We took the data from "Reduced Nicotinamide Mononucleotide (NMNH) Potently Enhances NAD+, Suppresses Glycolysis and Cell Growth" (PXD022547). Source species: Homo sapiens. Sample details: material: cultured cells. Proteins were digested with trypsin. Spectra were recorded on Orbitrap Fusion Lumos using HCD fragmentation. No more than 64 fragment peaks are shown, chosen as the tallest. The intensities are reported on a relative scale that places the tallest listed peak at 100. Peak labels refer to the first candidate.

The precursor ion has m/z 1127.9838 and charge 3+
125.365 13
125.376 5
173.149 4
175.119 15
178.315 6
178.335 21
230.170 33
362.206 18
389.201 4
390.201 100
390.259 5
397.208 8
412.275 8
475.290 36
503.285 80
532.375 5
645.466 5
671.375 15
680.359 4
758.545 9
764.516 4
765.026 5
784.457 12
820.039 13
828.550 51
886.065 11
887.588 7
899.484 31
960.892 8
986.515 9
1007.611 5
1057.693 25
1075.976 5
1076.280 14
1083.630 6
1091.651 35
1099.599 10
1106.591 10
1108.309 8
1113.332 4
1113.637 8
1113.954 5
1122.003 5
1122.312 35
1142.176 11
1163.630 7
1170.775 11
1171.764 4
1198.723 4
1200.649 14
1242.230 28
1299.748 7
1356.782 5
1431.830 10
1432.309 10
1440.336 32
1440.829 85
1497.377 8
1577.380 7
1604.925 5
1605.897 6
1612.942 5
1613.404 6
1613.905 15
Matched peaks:
y1+: 175.119
y2+: 532.375
y3+: 645.466
y4+: 758.545
y5+: 887.588
y7+: 1057.693
y8+: 1170.775
y9++: 764.516
y10++: 828.550
y11++: 886.065
y13++: 1007.611
y15++: 1091.651
y16++: 1142.176
y17++: 1198.723
y18++: 1242.230
y19++: 1299.748
y22++: 1440.336
b1+: 390.201
b2+: 503.285
b4+: 671.375
b5+: 784.457
b6+: 899.484
b7+: 986.515
b8+: 1099.599
b9+: 1200.649
b16++: 1106.591
y10-NH3++: 820.039
y22-NH3++: 1431.830
a1+: 362.206
a2+: 475.290
parent-NH3+++: 1122.312
int(PALD): 397.208
tag ion: 230.170
y22++ iso1: 1440.829
Hits: {"[TMT6plex]-C[Carbamidomethyl]IPALDSLTPANEDQK[TMT6plex]IGIEIIK[TMT6plex]R": 0.99}
Molecular formula: C141[13C]12H260N35[15N]3O44S
Error: -0.4 ppm
Share of listed intensity explained: 79%
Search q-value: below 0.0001
Taxon: Homo sapiens
Residues the ladder does not order: P3-A4, P10-A11, N12-E13, G18-I19